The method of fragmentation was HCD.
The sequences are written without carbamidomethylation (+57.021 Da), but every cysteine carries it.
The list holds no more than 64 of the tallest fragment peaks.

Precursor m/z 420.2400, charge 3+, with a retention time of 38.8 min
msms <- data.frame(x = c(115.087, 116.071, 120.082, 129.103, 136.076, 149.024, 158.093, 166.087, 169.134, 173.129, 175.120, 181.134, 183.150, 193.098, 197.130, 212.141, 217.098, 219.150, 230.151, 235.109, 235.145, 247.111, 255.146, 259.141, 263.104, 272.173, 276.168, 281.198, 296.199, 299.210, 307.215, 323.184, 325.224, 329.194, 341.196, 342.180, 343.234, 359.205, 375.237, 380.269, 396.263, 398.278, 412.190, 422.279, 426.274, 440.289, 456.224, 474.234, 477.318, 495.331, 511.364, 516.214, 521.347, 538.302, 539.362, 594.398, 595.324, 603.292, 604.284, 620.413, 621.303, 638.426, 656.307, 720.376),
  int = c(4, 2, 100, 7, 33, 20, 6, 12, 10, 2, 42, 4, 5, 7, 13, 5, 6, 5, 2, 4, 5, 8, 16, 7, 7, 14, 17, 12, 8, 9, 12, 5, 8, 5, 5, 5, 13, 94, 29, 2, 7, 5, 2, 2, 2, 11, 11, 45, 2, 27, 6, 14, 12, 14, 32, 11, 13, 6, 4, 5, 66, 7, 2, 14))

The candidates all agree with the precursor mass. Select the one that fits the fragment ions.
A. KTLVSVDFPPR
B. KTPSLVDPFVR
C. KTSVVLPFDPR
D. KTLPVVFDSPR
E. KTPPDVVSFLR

Selected: D, KTLPVVFDSPR. The b and y ions that match come to 4 for A, 2 for B, 3 for C, 11 for D and 2 for E.

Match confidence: 90%
Labelled peaks: 120.082 = immonium F, 158.093 = y1-NH3, 169.134 = internal-PV-CO, 175.120 = y1, 197.130 = internal-PV, 212.141 = b2-H2O, 230.151 = b2, 235.109 = internal-FD-CO, 255.146 = y2-NH3, 263.104 = internal-FD, 272.173 = y2, 296.199 = internal-PVV, 325.224 = b3-H2O, 341.196 = y3-H2O, 342.180 = y3-NH3, 343.234 = b3, 359.205 = y3, 422.279 = b4-H2O, 440.289 = b4, 456.224 = y4-H2O, 474.234 = y4, 511.364 = a5, 521.347 = b5-H2O, 539.362 = b5, 603.292 = y5-H2O, 620.413 = b6-H2O, 621.303 = y5, 638.426 = b6, 720.376 = y6